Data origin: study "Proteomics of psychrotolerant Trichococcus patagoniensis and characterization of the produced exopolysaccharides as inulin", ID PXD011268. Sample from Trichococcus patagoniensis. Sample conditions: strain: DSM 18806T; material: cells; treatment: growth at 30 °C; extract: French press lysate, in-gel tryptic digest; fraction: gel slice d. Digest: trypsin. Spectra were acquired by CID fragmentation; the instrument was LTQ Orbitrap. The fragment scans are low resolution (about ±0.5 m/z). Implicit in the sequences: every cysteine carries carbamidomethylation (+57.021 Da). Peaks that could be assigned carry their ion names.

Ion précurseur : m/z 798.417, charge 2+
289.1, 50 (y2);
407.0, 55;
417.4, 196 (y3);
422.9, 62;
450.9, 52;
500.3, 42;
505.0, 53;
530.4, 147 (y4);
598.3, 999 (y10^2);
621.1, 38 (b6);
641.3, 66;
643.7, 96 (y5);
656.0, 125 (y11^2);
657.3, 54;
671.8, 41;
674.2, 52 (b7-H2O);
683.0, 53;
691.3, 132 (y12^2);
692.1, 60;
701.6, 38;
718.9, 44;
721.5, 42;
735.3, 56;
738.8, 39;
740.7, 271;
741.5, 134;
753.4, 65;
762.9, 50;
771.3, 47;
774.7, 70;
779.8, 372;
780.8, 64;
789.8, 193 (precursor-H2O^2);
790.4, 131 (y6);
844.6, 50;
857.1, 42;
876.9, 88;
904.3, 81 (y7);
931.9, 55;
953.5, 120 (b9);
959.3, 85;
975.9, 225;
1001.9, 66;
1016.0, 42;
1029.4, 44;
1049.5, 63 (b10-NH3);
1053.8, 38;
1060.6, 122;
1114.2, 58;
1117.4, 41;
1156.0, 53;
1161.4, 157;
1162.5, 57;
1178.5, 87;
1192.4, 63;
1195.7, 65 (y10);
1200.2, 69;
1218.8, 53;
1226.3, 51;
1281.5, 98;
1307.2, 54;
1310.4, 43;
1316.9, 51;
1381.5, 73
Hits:
* DVADGYANFLIKNR (prob. 99%)
PTMs: none; Molecular formula: C71H110N20O22; Calculated monoisotopic mass: 1594.8104 Da; Matched intensity: 40%; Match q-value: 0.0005; From protein: Large ribosomal subunit protein bL9 (rplI, A0A2T5III4); Neutral mass: 1594.819 Da; Order not shown by the fragments: D1-V2, G5-Y6, N13-R14